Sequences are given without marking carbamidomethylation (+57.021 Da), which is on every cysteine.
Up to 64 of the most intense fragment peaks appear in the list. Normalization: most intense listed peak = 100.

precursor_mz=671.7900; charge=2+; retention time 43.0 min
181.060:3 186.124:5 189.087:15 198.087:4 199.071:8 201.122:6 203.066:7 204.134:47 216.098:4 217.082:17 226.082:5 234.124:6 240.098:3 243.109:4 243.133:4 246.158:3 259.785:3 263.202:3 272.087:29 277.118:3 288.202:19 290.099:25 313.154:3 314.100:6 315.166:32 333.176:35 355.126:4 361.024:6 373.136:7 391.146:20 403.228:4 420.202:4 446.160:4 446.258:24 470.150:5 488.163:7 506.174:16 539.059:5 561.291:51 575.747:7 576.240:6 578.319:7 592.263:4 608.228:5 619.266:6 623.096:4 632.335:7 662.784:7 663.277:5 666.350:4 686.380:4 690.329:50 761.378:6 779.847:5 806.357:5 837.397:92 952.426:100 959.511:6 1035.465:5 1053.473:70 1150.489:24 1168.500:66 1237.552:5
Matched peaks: 952.426 y8, 837.397 y7, 1053.473 y9, 1168.500 y10, 561.291 y5, 690.329 y6, 204.134 y2, 333.176 y3, 315.166 y3-H2O, 272.087 b3-H2O, 290.099 b3, 1150.489 y10-H2O, 446.258 y4, 391.146 b4, 217.082 internal DT, 506.174 b5, 189.087 internal DT-CO, 199.071 internal DT-H2O, 373.136 b4-H2O, 575.747 y10-H2O^2, 662.784 precursor-H2O^2, 203.066 internal SD, 488.163 b5-H2O, 619.266 y11-H2O^2, 576.240 y10-NH3^2, 1035.465 y9-H2O, 663.277 precursor-NH3^2, 186.124 y2-H2O, 243.133 internal IE, 277.118 internal FE
Peptide candidates:
1. SSDTDFEDIEGK 99%
Modified residues: none | Molecular formula: C55H83N13O26 | Monoisotopic mass: 1341.5572 Da | Precursor mass error: +6.1 ppm | Share of listed intensity explained: 83% | Bonds covered: 9 of 11 | Source protein: Cohesin subunit SA-2 (STAG2, Q8N3U4) | Protein's organism: Homo sapiens | Neutral mass: 1341.565 Da | Order not shown by the fragments: G11-K12

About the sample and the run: Sampled organism(s): Homo sapiens. Experimental condition: material: exosomes (extracellular vesicles) from AML blasts; clinical group: acute myeloid leukemia; method: LC-MS/MS, Q Exactive. Fragmentation was done with HCD.